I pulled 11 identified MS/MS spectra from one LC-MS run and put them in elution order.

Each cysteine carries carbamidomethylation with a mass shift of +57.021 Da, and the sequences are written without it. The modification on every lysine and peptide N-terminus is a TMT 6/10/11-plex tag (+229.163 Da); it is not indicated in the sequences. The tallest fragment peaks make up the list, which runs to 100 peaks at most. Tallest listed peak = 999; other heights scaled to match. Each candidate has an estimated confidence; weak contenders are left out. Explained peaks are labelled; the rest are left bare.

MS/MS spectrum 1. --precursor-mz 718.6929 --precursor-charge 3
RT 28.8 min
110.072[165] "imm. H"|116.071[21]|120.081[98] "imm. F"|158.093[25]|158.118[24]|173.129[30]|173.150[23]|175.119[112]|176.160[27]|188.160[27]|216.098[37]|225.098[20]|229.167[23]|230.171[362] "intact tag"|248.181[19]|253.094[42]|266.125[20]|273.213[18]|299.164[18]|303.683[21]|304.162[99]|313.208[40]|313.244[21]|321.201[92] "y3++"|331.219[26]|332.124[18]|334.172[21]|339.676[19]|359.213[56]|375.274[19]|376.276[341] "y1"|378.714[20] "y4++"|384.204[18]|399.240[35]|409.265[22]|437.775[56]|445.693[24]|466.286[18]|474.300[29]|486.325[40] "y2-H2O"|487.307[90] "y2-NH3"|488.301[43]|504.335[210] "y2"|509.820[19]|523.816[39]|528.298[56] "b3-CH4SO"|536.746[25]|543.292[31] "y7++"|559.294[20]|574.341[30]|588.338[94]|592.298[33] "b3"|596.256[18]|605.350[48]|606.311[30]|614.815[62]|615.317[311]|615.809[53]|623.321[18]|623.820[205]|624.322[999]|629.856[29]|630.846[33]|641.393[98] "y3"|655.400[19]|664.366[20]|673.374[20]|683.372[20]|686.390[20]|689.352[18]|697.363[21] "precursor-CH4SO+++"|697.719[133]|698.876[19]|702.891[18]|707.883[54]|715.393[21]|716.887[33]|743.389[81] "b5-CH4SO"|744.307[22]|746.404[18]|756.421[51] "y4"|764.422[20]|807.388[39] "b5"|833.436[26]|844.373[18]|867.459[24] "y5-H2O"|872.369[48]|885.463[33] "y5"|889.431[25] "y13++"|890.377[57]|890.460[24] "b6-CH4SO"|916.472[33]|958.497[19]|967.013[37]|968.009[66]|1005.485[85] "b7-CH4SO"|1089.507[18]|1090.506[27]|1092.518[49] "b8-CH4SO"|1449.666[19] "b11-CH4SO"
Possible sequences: {"M[Oxidation]SQSQFDSLEDHQK": 0.99}
Chemical formula: C85[13C]8H146N22[15N]2O32S | Theoretical neutral mass: 2153.0465 Da | Matched intensity: 35% | Protein match: DnaJ homolog subfamily C member 25 (Dnajc25, A2ALW5) | Position in protein: 289-302

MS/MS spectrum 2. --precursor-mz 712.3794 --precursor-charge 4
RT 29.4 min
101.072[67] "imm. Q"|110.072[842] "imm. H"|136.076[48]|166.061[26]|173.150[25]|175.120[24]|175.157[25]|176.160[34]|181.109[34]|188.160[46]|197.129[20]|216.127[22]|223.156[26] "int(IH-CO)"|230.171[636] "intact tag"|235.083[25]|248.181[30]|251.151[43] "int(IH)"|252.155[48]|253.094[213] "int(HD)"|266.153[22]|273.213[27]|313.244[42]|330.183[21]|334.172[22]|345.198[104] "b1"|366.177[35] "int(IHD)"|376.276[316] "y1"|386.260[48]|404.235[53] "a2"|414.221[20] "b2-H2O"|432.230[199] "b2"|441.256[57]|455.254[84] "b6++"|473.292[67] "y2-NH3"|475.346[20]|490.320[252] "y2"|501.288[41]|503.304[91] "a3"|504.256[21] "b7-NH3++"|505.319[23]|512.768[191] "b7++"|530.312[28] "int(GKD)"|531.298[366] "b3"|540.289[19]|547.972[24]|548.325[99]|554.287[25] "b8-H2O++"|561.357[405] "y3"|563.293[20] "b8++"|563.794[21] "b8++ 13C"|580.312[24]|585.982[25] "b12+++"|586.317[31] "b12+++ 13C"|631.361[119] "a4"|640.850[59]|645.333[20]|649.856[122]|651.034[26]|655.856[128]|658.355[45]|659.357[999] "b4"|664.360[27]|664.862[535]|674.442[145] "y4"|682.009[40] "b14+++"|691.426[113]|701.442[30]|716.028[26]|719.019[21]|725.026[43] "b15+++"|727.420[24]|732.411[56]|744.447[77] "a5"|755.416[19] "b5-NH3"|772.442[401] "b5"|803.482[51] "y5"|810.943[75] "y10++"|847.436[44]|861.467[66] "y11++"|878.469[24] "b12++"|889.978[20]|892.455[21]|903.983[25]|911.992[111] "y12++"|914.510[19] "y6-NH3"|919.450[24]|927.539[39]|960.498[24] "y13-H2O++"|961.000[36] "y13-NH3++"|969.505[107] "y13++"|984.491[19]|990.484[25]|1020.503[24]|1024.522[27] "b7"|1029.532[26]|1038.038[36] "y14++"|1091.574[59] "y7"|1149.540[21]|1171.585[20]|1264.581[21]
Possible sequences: {"DSVQIHDTTGKDCQEIANK": 0.99}
Chemical formula: C111[13C]12H203N30[15N]3O41S | Theoretical neutral mass: 2845.4849 Da | Matched intensity: 73% | Protein match: Fibrinogen gamma chain (Fgg, Q8VCM7) | Position in protein: 166-184

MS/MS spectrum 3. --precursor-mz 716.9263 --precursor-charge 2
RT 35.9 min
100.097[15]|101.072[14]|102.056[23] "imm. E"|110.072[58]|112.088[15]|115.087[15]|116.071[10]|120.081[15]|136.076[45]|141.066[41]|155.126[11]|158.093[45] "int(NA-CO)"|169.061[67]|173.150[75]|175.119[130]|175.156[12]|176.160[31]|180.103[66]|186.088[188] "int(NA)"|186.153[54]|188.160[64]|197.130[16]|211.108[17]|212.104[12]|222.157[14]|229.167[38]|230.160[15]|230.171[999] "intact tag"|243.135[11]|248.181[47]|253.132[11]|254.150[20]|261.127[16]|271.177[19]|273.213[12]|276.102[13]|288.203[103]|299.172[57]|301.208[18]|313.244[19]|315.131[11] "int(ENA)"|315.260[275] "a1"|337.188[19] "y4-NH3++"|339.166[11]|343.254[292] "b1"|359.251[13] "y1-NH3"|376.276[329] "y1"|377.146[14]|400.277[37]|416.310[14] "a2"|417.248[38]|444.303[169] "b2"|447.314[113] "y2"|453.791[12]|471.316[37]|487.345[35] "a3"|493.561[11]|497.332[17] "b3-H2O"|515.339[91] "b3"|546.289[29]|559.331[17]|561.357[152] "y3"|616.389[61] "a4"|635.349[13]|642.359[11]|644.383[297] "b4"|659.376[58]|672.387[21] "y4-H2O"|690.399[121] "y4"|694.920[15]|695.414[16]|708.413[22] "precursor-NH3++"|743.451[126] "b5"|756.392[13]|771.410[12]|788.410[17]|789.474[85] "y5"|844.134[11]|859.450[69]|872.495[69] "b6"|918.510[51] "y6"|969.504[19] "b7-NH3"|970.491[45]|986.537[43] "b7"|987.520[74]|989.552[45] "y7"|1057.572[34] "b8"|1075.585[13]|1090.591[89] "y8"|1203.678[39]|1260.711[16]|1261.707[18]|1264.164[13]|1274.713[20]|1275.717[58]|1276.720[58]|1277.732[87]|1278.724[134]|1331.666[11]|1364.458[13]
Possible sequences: {"LTAEVENAK": 0.99}
Chemical formula: C57[13C]8H111N13[15N]2O20 | Theoretical neutral mass: 1431.8339 Da | Matched intensity: 63%

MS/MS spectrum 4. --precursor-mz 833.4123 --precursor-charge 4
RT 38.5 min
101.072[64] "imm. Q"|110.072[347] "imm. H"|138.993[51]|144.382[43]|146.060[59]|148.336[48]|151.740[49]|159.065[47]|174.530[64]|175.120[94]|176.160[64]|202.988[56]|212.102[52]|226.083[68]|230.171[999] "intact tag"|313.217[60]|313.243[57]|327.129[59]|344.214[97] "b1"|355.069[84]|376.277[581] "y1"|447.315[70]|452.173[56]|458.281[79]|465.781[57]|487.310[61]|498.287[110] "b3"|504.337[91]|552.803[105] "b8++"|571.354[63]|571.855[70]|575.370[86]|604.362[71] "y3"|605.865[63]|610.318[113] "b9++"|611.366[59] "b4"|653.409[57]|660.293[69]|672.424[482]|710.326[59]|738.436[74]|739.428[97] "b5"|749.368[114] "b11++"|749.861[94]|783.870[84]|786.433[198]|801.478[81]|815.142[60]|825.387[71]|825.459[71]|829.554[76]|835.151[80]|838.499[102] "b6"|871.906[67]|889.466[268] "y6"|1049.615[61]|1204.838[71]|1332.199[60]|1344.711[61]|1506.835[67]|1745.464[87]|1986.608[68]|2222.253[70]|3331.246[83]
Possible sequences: {"NPGIQVHEDYDCTLNQTNIGNNNNK": 0.90}
Chemical formula: C133[13C]8H222N40[15N]2O49S | Theoretical neutral mass: 3329.6101 Da | Matched intensity: 44% | Protein match: Protein mono-ADP-ribosyltransferase PARP3 (Parp3, Q3ULW8) | Position in protein: 55-79

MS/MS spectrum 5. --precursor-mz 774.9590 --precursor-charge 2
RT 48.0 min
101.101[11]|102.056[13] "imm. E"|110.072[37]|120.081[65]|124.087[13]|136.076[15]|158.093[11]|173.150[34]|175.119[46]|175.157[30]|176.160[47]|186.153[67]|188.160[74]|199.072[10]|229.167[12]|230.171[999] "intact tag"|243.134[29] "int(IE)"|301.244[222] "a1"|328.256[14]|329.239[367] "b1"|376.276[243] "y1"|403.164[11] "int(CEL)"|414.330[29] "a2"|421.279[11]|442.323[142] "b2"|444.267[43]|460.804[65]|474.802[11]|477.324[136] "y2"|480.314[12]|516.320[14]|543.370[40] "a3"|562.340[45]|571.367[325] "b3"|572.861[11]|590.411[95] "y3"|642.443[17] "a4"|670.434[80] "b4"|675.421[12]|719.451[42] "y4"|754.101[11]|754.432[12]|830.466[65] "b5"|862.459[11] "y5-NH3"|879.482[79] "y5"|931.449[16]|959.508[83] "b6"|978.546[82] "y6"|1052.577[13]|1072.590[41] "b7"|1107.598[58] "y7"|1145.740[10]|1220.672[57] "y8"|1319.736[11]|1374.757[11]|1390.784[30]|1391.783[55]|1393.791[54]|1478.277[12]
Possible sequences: {"VIEVCELTK": 0.99}
Chemical formula: C63[13C]8H123N13[15N]2O20S | Theoretical neutral mass: 1547.8999 Da | Matched intensity: 77% | Protein match: Phagosome assembly factor 1 (Phaf1, Q922R1) | Position in protein: 78-86

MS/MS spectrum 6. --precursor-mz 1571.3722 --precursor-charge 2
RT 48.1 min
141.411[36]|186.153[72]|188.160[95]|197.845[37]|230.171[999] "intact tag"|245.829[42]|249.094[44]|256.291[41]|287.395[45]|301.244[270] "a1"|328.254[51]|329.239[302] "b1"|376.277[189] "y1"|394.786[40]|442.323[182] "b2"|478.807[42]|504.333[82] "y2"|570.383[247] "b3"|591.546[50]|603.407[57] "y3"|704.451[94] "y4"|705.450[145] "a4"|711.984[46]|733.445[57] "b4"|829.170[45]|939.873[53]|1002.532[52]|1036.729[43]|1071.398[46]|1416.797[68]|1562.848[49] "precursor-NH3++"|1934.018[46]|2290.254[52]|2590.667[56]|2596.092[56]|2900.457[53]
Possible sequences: {"VLQYYQESEKPEELGSVTVQK": 0.90}
Chemical formula: C133[13C]12H232N29[15N]3O44 | Theoretical neutral mass: 3140.7214 Da | Matched intensity: 69% | Protein match: Mitochondrial carrier homolog 2 (Mtch2, Q791V5) | Position in protein: 91-111

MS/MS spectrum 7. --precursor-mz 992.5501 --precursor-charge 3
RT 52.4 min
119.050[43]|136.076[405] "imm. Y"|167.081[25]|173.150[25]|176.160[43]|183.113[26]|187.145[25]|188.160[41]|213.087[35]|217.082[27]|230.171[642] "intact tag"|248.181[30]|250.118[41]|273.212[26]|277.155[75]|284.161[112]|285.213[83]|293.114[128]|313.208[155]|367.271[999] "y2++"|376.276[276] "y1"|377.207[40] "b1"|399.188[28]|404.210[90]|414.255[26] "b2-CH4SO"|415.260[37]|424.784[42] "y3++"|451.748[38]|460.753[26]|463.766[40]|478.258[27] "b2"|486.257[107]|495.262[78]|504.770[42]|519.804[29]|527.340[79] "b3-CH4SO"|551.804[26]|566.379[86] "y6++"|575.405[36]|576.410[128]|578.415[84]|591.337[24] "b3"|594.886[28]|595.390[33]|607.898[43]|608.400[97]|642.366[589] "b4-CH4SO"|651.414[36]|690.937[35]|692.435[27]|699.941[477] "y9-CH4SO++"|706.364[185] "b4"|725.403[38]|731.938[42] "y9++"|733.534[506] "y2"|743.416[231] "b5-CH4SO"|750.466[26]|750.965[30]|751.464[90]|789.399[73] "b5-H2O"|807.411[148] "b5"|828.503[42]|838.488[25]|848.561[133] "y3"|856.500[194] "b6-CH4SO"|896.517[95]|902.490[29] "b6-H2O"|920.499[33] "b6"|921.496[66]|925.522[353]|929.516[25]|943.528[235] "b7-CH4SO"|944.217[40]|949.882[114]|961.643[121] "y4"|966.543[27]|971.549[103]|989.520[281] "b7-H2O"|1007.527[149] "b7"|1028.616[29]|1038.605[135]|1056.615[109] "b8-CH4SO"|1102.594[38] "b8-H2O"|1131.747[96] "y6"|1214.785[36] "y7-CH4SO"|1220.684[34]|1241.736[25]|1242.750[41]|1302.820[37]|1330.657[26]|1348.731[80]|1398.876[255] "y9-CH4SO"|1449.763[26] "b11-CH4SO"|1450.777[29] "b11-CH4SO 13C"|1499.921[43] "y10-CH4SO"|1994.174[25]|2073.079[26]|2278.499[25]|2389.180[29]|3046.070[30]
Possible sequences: {"M[Oxidation]TLDTLSIYETPSM[Oxidation]GLLDKK": 0.99}
Chemical formula: C123[13C]12H226N25[15N]3O41S2 | Theoretical neutral mass: 2974.6215 Da | Matched intensity: 65% | Protein match: Eukaryotic translation initiation factor 3 subunit B (Eif3b, Q8JZQ9) | Position in protein: 430-449

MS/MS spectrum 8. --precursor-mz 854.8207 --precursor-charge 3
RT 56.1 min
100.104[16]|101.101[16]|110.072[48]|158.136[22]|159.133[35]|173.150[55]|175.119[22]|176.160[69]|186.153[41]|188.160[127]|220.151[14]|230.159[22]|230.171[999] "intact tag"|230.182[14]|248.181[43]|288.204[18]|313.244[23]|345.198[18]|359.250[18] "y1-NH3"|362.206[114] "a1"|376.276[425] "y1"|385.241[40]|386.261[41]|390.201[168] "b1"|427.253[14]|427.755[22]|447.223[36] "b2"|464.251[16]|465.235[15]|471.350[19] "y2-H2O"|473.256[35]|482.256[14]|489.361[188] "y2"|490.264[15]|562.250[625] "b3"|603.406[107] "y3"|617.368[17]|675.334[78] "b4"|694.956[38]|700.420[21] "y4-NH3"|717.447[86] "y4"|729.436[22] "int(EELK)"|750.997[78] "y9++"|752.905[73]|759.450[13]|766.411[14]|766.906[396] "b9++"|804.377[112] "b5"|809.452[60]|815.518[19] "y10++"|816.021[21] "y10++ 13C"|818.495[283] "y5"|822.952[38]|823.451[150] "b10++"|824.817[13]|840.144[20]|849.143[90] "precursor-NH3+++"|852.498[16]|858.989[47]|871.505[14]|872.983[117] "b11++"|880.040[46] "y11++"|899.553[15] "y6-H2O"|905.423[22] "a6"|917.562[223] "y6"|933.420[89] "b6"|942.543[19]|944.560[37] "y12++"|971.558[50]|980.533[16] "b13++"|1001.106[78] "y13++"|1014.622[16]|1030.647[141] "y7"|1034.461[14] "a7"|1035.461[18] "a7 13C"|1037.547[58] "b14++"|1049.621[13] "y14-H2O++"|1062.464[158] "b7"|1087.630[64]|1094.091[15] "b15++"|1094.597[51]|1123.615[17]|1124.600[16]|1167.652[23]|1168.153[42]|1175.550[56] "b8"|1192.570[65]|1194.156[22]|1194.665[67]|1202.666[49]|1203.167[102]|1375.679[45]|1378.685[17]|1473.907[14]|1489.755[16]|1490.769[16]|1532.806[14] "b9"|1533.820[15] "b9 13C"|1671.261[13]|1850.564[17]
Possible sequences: {"CGDLEEELKIVTNNLK": 0.99}
Chemical formula: C103[13C]12H195N24[15N]3O35S | Theoretical neutral mass: 2561.4343 Da | Matched intensity: 73% | Protein match: Tropomyosin beta chain (Tpm2, P58774) | Position in protein: 190-205

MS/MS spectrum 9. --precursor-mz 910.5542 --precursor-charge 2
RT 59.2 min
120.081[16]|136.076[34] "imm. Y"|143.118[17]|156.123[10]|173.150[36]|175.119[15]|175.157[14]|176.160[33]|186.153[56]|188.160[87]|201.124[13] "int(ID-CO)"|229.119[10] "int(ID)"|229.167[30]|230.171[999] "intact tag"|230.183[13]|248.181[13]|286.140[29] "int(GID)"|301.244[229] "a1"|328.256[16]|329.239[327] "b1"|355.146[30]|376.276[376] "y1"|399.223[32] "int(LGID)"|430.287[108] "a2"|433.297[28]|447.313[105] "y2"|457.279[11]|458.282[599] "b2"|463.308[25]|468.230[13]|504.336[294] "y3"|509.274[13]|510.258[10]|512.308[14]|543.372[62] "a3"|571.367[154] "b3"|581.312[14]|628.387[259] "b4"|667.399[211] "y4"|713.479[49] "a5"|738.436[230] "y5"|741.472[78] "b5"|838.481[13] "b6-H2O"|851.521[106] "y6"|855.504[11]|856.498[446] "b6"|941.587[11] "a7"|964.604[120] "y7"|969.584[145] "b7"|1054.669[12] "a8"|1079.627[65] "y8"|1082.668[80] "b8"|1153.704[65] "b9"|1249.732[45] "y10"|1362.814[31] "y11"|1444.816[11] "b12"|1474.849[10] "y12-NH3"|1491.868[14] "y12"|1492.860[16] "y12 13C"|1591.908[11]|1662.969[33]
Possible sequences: {"VELGIDLLAYGAK": 0.99}
Chemical formula: C79[13C]8H144N16[15N]2O23 | Theoretical neutral mass: 1819.0861 Da | Matched intensity: 90% | Protein match: Myozenin-1 (Myoz1, Q9JK37) | Position in protein: 197-209

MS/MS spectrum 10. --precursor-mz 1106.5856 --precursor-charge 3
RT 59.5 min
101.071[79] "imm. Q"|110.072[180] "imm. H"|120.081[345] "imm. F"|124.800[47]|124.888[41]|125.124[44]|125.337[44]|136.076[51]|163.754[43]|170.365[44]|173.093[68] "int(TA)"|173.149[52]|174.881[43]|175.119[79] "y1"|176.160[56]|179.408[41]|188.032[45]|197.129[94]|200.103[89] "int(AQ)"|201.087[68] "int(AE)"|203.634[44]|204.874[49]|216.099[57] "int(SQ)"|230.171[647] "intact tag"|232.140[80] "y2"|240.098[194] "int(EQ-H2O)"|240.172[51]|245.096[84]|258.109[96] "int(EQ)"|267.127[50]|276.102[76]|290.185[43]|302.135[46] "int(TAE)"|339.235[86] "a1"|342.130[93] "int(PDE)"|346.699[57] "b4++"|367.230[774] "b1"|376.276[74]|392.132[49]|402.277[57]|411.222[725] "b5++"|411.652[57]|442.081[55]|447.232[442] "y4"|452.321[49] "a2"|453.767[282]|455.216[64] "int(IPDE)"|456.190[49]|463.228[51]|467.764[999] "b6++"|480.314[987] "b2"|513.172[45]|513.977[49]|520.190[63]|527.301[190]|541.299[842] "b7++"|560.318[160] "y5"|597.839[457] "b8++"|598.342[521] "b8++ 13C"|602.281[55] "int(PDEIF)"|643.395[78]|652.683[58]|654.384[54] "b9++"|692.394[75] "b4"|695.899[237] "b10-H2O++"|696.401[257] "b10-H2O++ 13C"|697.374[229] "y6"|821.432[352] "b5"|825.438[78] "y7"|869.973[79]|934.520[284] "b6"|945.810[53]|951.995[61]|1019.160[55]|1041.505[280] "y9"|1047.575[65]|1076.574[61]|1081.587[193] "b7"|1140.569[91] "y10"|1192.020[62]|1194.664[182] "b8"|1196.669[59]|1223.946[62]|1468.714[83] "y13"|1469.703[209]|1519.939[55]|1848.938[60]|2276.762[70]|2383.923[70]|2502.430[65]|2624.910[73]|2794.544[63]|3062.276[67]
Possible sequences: {"HIPDEIFLLTAEQIAQEVSEQHLSQGR": 0.99}
Chemical formula: C143[13C]4H234N39[15N]O47 | Theoretical neutral mass: 3316.7255 Da | Matched intensity: 75% | Protein match: NADP-dependent malic enzyme, mitochondrial (Me3, Q8BMF3) | Position in protein: 507-533

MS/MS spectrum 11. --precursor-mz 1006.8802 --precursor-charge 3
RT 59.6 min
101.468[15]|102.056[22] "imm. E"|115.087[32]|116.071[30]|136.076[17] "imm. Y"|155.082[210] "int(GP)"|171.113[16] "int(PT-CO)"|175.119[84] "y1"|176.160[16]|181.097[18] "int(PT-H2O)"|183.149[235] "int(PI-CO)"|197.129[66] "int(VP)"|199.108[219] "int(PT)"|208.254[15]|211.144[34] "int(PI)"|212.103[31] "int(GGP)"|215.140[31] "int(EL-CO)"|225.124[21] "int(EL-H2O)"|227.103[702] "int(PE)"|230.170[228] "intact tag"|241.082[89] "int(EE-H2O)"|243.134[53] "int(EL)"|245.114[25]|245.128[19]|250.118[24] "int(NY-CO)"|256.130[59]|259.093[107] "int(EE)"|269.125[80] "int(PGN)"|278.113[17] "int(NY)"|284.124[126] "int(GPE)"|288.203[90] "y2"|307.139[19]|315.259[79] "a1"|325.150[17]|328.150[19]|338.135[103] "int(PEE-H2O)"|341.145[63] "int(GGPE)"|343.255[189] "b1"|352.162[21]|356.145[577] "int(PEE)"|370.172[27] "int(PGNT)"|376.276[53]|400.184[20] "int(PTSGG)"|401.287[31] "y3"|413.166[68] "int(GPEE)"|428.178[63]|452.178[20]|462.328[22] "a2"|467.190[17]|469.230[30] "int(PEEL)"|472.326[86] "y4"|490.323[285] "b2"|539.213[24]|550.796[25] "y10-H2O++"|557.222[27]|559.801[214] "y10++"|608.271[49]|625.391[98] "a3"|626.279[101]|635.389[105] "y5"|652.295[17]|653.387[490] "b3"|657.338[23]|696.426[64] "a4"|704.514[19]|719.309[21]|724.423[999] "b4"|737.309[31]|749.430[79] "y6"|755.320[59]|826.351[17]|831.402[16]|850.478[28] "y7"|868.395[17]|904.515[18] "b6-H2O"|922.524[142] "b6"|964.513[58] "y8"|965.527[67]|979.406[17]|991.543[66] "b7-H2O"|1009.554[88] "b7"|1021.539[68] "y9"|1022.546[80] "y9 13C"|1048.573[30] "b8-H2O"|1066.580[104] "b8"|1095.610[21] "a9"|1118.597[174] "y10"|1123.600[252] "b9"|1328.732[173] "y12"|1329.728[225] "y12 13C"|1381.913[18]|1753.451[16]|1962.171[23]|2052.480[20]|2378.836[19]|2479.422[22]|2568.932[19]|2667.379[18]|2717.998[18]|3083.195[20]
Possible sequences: {"LFYAPTSGGPEELVPIPGNTNYAILR": 0.99}
Chemical formula: C137[13C]4H217N32[15N]O40 | Theoretical neutral mass: 3017.6065 Da | Matched intensity: 87% | Protein match: Collagen alpha-1(XII) chain (Col12a1, Q60847) | Position in protein: 1878-1903

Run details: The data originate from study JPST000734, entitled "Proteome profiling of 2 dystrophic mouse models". The sample analysed here came from Mus musculus. Sample details: strain: C57BL/6 background; material: tibialis anterior muscle; health: mixed: healthy and Duchenne muscular dystrophy models; time: 80 weeks of age; multiplexed genotypes: wild type, mdx, mdx52 (3 mice each); fraction: IEF fraction 53. Digestion protease: trypsin. Mass spectrometer: Q Exactive. Fragmentation method: HCD.